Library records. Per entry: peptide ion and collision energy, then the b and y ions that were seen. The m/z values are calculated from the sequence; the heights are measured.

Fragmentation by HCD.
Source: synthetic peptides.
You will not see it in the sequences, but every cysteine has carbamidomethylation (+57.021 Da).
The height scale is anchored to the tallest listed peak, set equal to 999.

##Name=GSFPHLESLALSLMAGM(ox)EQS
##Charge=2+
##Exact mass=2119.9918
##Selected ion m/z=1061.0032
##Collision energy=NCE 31
(234.108; 303) [y(2)]
(363.151; 171) [y(3)]
(510.186; 119) [y(4)]
(526.241; 159) [b(5)]
(567.208; 135) [y(5)]
(638.245; 234) [y(6)]
(639.325; 265) [b(6)]
(768.367; 325) [b(7)]
(769.286; 118) [y(7)]
(855.400; 213) [b(8)]
(968.484; 345) [b(9)]
(1039.521; 999) [b(10)]
(1152.605; 758) [b(11)]
(1239.637; 446) [b(12)]
(1352.721; 336) [b(13)]
(1483.761; 391) [b(14)]
(1554.798; 396) [b(15)]
(1611.820; 138) [b(16)]
$$$$

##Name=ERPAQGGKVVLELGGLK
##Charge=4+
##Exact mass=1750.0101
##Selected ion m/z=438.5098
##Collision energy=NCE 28
(147.113; 225) [y(1)]
(159.113; 18) [y(3)^2+]
(244.166; 183) [y(5)^2+]
(260.197; 68) [y(2)]
(286.151; 137) [b(2)]
(291.653; 35) [b(5)^2+]
(317.218; 112) [y(3)]
(374.240; 999) [y(4)]
(412.722; 29) [b(8)^2+]
(454.241; 213) [b(4)]
(462.257; 236) [b(9)^2+]
(487.324; 573) [y(5)]
(489.296; 66) [y(15)^3+]
(511.791; 357) [b(10)^2+]
(556.856; 21) [y(11)^2+]
(568.333; 177) [b(11)^2+]
(582.299; 102) [b(5)]
(585.366; 247) [y(12)^2+]
(616.366; 323) [y(6)]
(632.854; 152) [b(12)^2+]
(696.342; 39) [b(7)]
(729.451; 156) [y(7)]
(811.491; 16) [y(16)^2+]
(824.437; 66) [b(8)]
(828.519; 94) [y(8)]
(923.506; 35) [b(9)]
(927.587; 57) [y(9)]
$$$$

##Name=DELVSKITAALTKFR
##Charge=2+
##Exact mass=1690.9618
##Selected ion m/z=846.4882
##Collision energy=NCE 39
(175.119; 215) [y(1)]
(245.077; 999) [b(2)]
(322.187; 38) [y(2)]
(358.161; 452) [b(3)]
(450.282; 39) [y(3)]
(454.272; 6) [y(8)^2+]
(457.229; 58) [b(4)]
(544.261; 15) [b(5)]
(551.330; 46) [y(4)]
(574.861; 7) [y(10)^2+]
(618.377; 21) [y(11)^2+]
(664.414; 43) [y(5)]
(667.911; 9) [y(12)^2+]
(735.451; 81) [y(6)]
(785.440; 28) [b(7)]
(806.488; 127) [y(7)]
(886.488; 10) [b(8)]
(907.536; 383) [y(8)]
(957.525; 9) [b(9)]
(1020.620; 321) [y(9)]
(1148.715; 112) [y(10)]
(1235.747; 307) [y(11)]
(1334.815; 72) [y(12)]
(1447.900; 12) [y(13)]
$$$$

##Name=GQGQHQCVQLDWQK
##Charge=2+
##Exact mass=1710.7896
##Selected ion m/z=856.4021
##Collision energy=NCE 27
(147.113; 141) [y(1)]
(275.171; 197) [y(2)]
(461.251; 694) [y(3)]
(508.226; 240) [b(5)]
(576.278; 511) [y(4)]
(626.280; 228) [b(11)^2+]
(636.285; 218) [b(6)]
(671.322; 486) [y(10)^2+]
(689.362; 141) [y(5)]
(719.320; 189) [b(12)^2+]
(763.862; 779) [y(12)^2+]
(783.349; 184) [b(13)^2+]
(895.384; 388) [b(8)]
(1023.443; 197) [b(9)]
(1076.519; 215) [y(8)]
(1136.527; 244) [b(10)]
(1204.578; 244) [y(9)]
(1251.553; 999) [b(11)]
$$$$

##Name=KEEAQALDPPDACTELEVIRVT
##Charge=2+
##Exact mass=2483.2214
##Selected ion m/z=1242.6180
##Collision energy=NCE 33
(375.235; 46) [y(3)]
(387.187; 72) [b(3)]
(458.225; 73) [b(4)]
(586.283; 92) [b(5)]
(587.388; 48) [y(5)]
(657.320; 137) [b(6)]
(770.404; 227) [b(7)]
(800.406; 210) [y(14)^2+]
(885.431; 999) [b(8)]
(1290.672; 106) [y(11)]
(1502.752; 43) [y(13)]
(1599.805; 186) [y(14)]
$$$$

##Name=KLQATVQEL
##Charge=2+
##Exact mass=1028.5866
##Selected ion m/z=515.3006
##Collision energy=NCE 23
(132.102; 431) [y(1)]
(242.186; 45) [b(2)]
(261.145; 314) [y(2)]
(271.668; 12) [b(5)^2+]
(321.203; 33) [b(6)^2+]
(370.245; 206) [b(3)]
(385.232; 234) [b(7)^2+]
(389.203; 156) [y(3)]
(449.753; 348) [b(8)^2+]
(488.271; 59) [y(4)]
(542.330; 221) [b(5)]
(589.319; 37) [y(5)]
(641.398; 622) [b(6)]
(660.356; 72) [y(6)]
(769.457; 999) [b(7)]
(788.415; 23) [y(7)]
(898.499; 705) [b(8)]
$$$$

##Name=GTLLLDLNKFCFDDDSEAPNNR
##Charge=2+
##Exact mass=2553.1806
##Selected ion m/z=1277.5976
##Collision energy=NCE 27
(175.119; 140) [y(1)]
(272.160; 155) [b(3)]
(385.245; 375) [b(4)]
(498.329; 103) [b(5)]
(500.258; 858) [y(4)]
(571.295; 577) [y(5)]
(613.356; 324) [b(6)]
(726.440; 124) [b(7)]
(787.369; 999) [y(7)]
(902.396; 553) [y(8)]
(968.578; 172) [b(9)]
(971.423; 322) [y(16)^2+]
(1017.423; 461) [y(9)]
(1028.937; 419) [y(17)^2+]
(1085.479; 206) [y(18)^2+]
(1115.646; 335) [b(10)]
(1132.450; 187) [y(10)]
(1142.021; 175) [y(19)^2+]
(1198.563; 123) [y(20)^2+]
(1279.519; 197) [y(11)]
(1439.549; 636) [y(12)]
(1537.772; 189) [b(13)]
(1586.618; 814) [y(13)]
(1652.799; 214) [b(14)]
(1714.713; 329) [y(14)]
(1767.826; 349) [b(15)]
(1828.755; 300) [y(15)]
(1941.840; 211) [y(16)]
(1983.900; 211) [b(17)]
$$$$

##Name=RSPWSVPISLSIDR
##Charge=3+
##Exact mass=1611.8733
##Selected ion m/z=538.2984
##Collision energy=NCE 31
(175.119; 132) [y(1)]
(290.146; 9) [y(2)]
(307.656; 11) [b(5)^2+]
(357.190; 31) [b(6)^2+]
(403.230; 66) [y(3)]
(405.716; 26) [b(7)^2+]
(450.761; 537) [y(8)^2+]
(490.262; 279) [y(4)]
(500.295; 12) [y(9)^2+]
(527.273; 44) [b(4)]
(603.346; 152) [y(5)]
(614.305; 470) [b(5)]
(685.377; 503) [y(12)^2+]
(690.378; 999) [y(6)]
(713.373; 912) [b(6)]
(803.462; 222) [y(7)]
(900.515; 787) [y(8)]
(923.510; 35) [b(8)]
(1010.542; 12) [b(9)]
$$$$

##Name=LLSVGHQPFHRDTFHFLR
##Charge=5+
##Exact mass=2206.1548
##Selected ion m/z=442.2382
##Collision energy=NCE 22
(175.119; 34) [y(1)]
(227.175; 378) [b(2)]
(286.669; 68) [y(4)^2+]
(288.203; 53) [y(2)]
(410.216; 30) [y(9)^3+]
(410.727; 80) [y(6)^2+]
(491.590; 373) [y(11)^3+]
(534.276; 55) [y(12)^3+]
(579.962; 106) [y(13)^3+]
(598.969; 999) [y(14)^3+]
(631.992; 218) [y(15)^3+]
(661.003; 318) [y(16)^3+]
(736.881; 170) [y(11)^2+]
(800.910; 39) [y(12)^2+]
$$$$

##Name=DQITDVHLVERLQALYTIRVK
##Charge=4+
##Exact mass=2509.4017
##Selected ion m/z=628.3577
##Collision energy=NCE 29
(147.113; 325) [y(1)]
(244.093; 551) [b(2)]
(357.177; 82) [b(3)]
(613.704; 201) [y(15)^3+]
(646.726; 130) [y(16)^3+]
(685.069; 135) [y(17)^3+]
(718.751; 821) [y(18)^3+]
(745.446; 54) [y(12)^2+]
(756.446; 999) [y(19)^3+]
(774.412; 54) [b(13)^2+]
(779.477; 62) [y(6)]
(794.980; 165) [y(13)^2+]
(851.522; 387) [y(14)^2+]
(920.052; 104) [y(15)^2+]
$$$$

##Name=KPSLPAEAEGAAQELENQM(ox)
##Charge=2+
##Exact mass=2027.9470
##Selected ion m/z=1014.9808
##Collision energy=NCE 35
(166.053; 999) [y(1)]
(226.155; 702) [b(2)]
(294.112; 866) [y(2)]
(313.187; 77) [b(3)]
(408.155; 785) [y(3)]
(426.271; 878) [b(4)]
(490.756; 159) [b(10)^2+]
(526.275; 268) [b(11)^2+]
(537.197; 131) [y(4)]
(561.793; 132) [b(12)^2+]
(594.361; 182) [b(6)]
(625.822; 241) [b(13)^2+]
(650.281; 126) [y(5)]
(690.344; 272) [b(14)^2+]
(723.404; 410) [b(7)]
(794.441; 362) [b(8)]
(923.483; 593) [b(9)]
(980.505; 261) [b(10)]
(1051.542; 690) [b(11)]
(1122.579; 745) [b(12)]
(1250.638; 368) [b(13)]
(1379.680; 298) [b(14)]
(1492.764; 87) [b(15)]
$$$$

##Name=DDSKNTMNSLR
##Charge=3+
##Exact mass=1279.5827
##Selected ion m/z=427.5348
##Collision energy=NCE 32
(175.119; 389) [y(1)]
(188.121; 5) [y(3)^2+]
(231.061; 139) [b(2)]
(288.203; 74) [y(2)]
(331.143; 10) [b(6)^2+]
(375.235; 243) [y(3)]
(446.188; 20) [b(4)]
(482.256; 30) [y(8)^2+]
(489.278; 999) [y(4)]
(525.772; 36) [y(9)^2+]
(560.231; 55) [b(5)]
(583.285; 10) [y(10)^2+]
(620.318; 103) [y(5)]
(661.279; 154) [b(6)]
(721.366; 63) [y(6)]
(835.409; 149) [y(7)]
$$$$

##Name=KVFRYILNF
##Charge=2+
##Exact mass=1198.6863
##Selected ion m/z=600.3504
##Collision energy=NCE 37
(166.086; 540) [y(1)]
(228.171; 69) [b(2)]
(266.174; 31) [b(4)^2+]
(280.129; 269) [y(2)]
(347.705; 83) [b(5)^2+]
(393.213; 28) [y(3)]
(404.247; 192) [b(6)^2+]
(460.789; 109) [b(7)^2+]
(517.811; 39) [b(8)^2+]
(531.340; 249) [b(4)]
(694.404; 342) [b(5)]
(807.488; 848) [b(6)]
(825.462; 229) [y(6)]
(920.572; 655) [b(7)]
(972.530; 999) [y(7)]
(1034.615; 424) [b(8)]
(1071.599; 626) [y(8)]
$$$$

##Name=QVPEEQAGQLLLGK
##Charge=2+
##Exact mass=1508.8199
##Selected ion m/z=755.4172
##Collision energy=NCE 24
(147.113; 7) [y(1)]
(204.134; 43) [y(2)]
(228.134; 140) [b(2)]
(317.218; 36) [y(3)]
(325.187; 3) [b(3)]
(430.302; 17) [y(4)]
(543.386; 13) [y(5)]
(583.272; 6) [b(5)]
(641.854; 999) [y(12)^2+]
(671.445; 6) [y(6)]
(691.388; 14) [y(13)^2+]
(711.331; 3) [b(6)]
(728.466; 47) [y(7)]
(782.368; 3) [b(7)]
(799.504; 48) [y(8)]
(839.389; 2) [b(8)]
(927.562; 33) [y(9)]
(1056.605; 35) [y(10)]
(1185.647; 14) [y(11)]
(1193.616; 8) [b(11)]
(1282.700; 357) [y(12)]
(1306.700; 6) [b(12)]
(1363.722; 2) [b(13)]
$$$$